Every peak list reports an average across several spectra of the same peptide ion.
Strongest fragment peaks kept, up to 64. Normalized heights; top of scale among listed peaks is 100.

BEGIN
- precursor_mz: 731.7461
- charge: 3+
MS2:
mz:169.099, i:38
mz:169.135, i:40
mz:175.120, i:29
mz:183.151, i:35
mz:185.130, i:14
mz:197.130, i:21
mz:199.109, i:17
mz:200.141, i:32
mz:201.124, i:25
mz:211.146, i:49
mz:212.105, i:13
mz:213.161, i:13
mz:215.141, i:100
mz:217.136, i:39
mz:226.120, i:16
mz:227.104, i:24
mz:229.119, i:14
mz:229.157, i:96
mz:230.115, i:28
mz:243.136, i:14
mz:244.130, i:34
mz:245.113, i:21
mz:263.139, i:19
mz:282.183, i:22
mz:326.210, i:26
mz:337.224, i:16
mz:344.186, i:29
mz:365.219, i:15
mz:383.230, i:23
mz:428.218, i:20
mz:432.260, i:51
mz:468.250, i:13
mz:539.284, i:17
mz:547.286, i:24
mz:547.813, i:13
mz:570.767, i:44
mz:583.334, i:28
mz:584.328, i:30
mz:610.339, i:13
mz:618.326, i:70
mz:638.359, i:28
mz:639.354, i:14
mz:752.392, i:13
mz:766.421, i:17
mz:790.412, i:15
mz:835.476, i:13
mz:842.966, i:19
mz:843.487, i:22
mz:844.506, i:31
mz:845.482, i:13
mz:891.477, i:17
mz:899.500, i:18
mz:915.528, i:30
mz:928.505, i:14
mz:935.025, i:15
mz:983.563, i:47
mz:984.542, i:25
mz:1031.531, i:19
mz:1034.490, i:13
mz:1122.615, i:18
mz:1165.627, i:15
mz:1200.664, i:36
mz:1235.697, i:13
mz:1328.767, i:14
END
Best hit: [Carbamyl]-ALPAIADAVKGDIAILADSGIR
Assignment confidence: high
Monoisotopic mass: 2192.2165 Da
Share of listed intensity explained: 30%
Protein's organism: Escherichia coli
Order taken from the database: A1-L2, A6-A8, G11-D12, S19-I21
Annotated peaks: 175.120: y1, 432.260: y4, 547.286: y5, 618.326: y6, 844.506: y8, 915.528: y9, 1200.664: y12, 1328.767: y13, 842.966: y17++, 899.500: y18++, 935.025: y19++, 983.563: y20++, 766.421: b8, 1165.627: b12, 200.141: a2, 282.183: int LPA, 468.250: int PAIAD, 539.284: int PAIADA

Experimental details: The sample derives from Escherichia coli. MS/MS fragmentation: HCD.